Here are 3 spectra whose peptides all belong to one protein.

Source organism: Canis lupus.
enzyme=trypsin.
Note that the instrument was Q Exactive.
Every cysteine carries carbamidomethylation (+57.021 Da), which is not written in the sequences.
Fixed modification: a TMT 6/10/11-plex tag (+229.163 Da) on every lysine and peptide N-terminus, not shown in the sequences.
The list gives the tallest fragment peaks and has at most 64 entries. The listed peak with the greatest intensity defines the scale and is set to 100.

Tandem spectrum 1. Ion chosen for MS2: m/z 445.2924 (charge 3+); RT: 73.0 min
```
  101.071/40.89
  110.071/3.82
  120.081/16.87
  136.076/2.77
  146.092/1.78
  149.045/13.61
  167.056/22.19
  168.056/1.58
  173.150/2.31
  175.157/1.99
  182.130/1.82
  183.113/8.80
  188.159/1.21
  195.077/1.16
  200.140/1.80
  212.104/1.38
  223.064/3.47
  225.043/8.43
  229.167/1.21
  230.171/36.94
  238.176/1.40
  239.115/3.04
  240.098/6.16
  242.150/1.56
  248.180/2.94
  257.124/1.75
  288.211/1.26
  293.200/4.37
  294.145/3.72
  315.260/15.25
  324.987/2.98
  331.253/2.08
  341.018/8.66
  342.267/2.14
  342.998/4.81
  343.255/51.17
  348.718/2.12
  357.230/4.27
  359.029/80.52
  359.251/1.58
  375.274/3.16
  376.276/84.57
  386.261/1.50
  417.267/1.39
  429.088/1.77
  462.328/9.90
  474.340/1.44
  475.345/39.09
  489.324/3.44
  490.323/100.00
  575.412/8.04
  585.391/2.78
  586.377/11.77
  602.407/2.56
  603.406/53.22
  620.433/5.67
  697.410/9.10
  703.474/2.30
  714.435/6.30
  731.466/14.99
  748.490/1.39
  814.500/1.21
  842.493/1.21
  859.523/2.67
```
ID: IFIQQVK
Confidence: confident
Peak identities: 101.07 imm(Q), 120.08 imm(F), 230.17 whole tag, 238.18 y2^2+, 242.15 int(IQ), 257.12 int(QQ), 315.26 a1, 343.26 b1, 359.25 y1-NH3, 376.28 y1, 462.33 a2, 475.35 y2, 490.32 b2, 575.41 a3, 585.39 b3-H2O, 586.38 y3-NH3, 603.41 b3, 703.47 a4, 714.44 b4-NH3, 731.47 b4, 842.49 b5-NH3, 859.52 b5

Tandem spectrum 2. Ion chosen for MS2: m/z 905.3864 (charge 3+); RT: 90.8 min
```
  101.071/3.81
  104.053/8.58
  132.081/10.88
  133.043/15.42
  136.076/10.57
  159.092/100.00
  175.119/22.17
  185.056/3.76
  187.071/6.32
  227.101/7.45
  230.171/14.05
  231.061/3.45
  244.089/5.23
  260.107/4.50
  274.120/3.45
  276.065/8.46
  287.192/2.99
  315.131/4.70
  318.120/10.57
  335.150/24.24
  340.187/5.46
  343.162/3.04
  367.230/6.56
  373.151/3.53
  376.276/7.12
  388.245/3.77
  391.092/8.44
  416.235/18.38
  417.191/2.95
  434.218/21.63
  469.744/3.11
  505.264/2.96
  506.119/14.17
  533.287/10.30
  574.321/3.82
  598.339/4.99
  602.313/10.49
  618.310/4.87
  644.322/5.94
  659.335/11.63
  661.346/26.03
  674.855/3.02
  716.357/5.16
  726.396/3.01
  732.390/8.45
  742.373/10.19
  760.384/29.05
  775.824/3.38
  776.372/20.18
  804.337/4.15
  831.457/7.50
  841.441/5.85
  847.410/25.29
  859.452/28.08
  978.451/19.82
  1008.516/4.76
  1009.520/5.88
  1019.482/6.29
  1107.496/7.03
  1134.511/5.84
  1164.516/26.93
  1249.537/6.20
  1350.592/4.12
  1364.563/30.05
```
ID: GEWGTVCDDDWGEMADQVVCR
Confidence: confident
Peak identities: 101.07 imm(Q), 104.05 imm(M), 133.04 imm(C(cam)), 159.09 imm(W), 175.12 y1, 187.07 int(GE), 230.17 whole tag, 231.06 int(DD), 260.11 int(VC), 276.07 int(CD), 287.19 b1, 315.13 int(ADQ), 318.12 y2-NH3, 335.15 y2, 343.16 int(DQV), 373.15 int(EWG), 391.09 int(CDD), 416.24 b2, 417.19 y3-NH3, 434.22 y3, 506.12 int(CDDD), 533.29 y4, 574.32 a3, 602.31 b3, 644.32 y5-NH3, 659.34 b4, 661.35 y5, 732.39 a5, 742.37 b5-H2O, 760.38 b5, 776.37 y6, 831.46 a6, 841.44 b6-H2O, 847.41 y7, 859.45 b6, 978.45 y8, 1019.48 b7, 1107.50 y9, 1134.51 b8, 1164.52 y10, 1249.54 b9, 1350.59 y11, 1364.56 b10

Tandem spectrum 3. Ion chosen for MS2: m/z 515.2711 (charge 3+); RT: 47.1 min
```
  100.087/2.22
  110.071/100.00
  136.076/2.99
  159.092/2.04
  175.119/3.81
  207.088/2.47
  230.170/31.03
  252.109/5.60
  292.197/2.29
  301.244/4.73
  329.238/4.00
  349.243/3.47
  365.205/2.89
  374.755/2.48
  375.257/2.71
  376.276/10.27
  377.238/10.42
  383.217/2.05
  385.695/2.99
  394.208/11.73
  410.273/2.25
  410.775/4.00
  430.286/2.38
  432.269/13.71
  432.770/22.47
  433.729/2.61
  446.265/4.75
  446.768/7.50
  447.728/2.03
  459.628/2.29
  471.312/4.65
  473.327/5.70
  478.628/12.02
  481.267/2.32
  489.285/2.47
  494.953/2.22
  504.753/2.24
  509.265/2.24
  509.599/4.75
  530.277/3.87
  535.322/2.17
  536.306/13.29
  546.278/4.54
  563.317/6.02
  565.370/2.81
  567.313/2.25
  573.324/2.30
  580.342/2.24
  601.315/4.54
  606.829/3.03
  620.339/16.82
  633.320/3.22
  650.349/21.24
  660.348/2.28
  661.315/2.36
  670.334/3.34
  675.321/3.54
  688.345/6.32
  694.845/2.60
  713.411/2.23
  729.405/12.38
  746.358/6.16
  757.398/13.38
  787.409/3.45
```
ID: FWGHHNCK
Confidence: confident
Peak identities: 110.07 imm(H), 159.09 imm(W), 230.17 whole tag, 252.11 int(HN), 349.24 a1, 376.28 y1, 377.24 b1, 385.70 y4-NH3^2+, 394.21 y4^2+, 447.73 b5^2+, 504.75 b6^2+, 509.27 p-H2O^3+, 509.60 p-NH3^3+, 535.32 a2, 536.31 y2, 563.32 b2, 620.34 b3, 633.32 y3-NH3, 650.35 y3, 729.41 a4, 757.40 b4, 787.41 y4
Looks chimeric with: EGGGASLAEYHAR (3+, m/z 516.26): 175.12 y1, 383.22 y3, 530.28 b4, 546.28 y4, 601.32 b5, 675.32 y5, 688.35 b6, 746.36 y6

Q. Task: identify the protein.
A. Apoptosis inhibitor of macrophage (CD5L, W8VYQ1).

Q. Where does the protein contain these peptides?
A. IFIQQVK (89-95), GEWGTVCDDDWGEMADQVVCR (255-275), FWGHHNCK (321-328).

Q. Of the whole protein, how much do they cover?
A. 36 of the 340 residues, or 11%.